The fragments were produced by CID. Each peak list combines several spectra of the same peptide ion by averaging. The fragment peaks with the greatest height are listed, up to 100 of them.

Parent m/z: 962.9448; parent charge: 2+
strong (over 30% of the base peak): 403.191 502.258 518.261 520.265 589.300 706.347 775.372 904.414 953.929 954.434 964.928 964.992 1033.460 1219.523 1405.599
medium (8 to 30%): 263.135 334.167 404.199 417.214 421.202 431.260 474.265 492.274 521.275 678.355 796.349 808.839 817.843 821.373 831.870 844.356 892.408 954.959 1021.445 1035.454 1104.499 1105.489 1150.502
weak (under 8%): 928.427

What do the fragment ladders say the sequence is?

The precursor appears at m/z 962.9448 with charge 2+; its neutral mass is 1923.875 Da.

y ions, from the C-terminus, starting at water plus a proton (19.018):
y 417.214: +398.196 = a gap that this step does not resolve
y 518.261: +101.047 = T
y 589.300: +71.039 = A
y 775.372: +186.072 = W
y 904.414: +129.042 = E
y 1033.460: +129.046 = E
y 1104.499: +71.039 = A
y 1219.523: +115.024 = D
y 1405.599: +186.076 = W
MH+ minus the last y ion: 519.28 = a gap that this step does not resolve

For the b series, read from the N-terminus and start from a proton (1.007):
b2 263.135: +262.128 = a mass that would fit V + Y
b3 334.167: +71.032 = A
b4 421.202: +87.035 = S
b5 520.265: +99.063 = V
b6 706.347: +186.082 = W
b7 821.373: +115.026 = D
b8 892.408: +71.035 = A
b9 1021.445: +129.037 = E
b10 1150.502: +129.057 = E

So far the sequence reads <gap 262.128>ASVWDAEEWAT<gap 398.196>, with masses in place of the unread parts.

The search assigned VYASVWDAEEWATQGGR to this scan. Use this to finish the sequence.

262.128 = VY (calculated 262.132)
398.196 = QGGR (calculated 398.203)
The peptide's calculated mass is 1923.875 Da.

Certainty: very strong
Fragment ions:
| m/z | ion |
|---|---|
| 502.26 | b5-H2O |
| 775.37 | y7 |
| 954.43 | parent-NH3++ |
| 520.27 | b5 |
| 706.35 | b6 |
| 589.30 | y6 |
| 904.41 | y8 |
| 518.26 | y5 |
| 1219.52 | y11 |
| 1033.46 | y9 |
| 1405.60 | y12 |
| 403.19 | b4-H2O |
| 953.93 | parent-H2O++ |
| 421.20 | b4 |
| 1104.50 | y10 |
| 417.21 | y4 |
| 1105.49 | y10 13C |
| 831.87 | y15++ |
| 263.14 | b2 |
| 892.41 | b8 |
| 334.17 | b3 |
| 821.37 | b7 |
| 521.28 | b5 13C |
| 492.27 | a5 |
| 1021.45 | b9 |
| 796.35 | y14++ |
| 678.36 | a6 |
| 1150.50 | b10 |
| 404.20 | b4-H2O 13C |